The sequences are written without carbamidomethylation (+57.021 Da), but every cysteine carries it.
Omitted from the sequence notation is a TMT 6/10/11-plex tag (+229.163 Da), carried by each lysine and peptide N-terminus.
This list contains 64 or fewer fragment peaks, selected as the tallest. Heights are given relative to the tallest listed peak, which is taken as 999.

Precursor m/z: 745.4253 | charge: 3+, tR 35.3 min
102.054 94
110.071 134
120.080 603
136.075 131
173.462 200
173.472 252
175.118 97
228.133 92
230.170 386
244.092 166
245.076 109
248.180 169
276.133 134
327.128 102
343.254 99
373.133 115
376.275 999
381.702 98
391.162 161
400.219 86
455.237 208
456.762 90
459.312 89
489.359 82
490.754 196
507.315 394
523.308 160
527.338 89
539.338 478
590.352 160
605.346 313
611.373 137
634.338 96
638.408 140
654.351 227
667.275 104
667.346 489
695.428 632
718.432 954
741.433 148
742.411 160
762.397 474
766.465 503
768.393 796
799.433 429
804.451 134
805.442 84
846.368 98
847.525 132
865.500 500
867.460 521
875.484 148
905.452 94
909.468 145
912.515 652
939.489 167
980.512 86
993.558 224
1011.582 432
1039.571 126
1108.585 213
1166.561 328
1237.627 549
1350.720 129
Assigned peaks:
| m/z | ion |
|---|---|
| 376.28 | y1 |
| 539.34 | y2 |
| 638.41 | y3 |
| 695.43 | y4 |
| 766.47 | y5 |
| 611.37 | b4 |
| 742.41 | b5 |
| 799.43 | b6 |
| 912.52 | b7 |
| 1011.58 | b8 |
| 228.13 | AGV internal |
| 136.08 | immonium Y |
| 230.17 | whole tag |
Possible identities:
1) NGPLMGIVQDTLAGVYK [99%]
PTMs: only the fixed ones | Formula: C95[13C]8H170N22[15N]2O28S | Calculated mass: 2233.2546 Da | Precursor mass error: -0.2 ppm | Share of listed intensity explained: 31% | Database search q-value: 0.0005 | Order taken from the database: N1-L4, Q9-L12

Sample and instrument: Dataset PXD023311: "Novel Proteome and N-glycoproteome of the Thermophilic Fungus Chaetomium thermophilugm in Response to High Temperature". The sample was sourced from Thermochaetoides thermophila. The digest was prepared with trypsin. Acquired on Q Exactive Plus with HCD.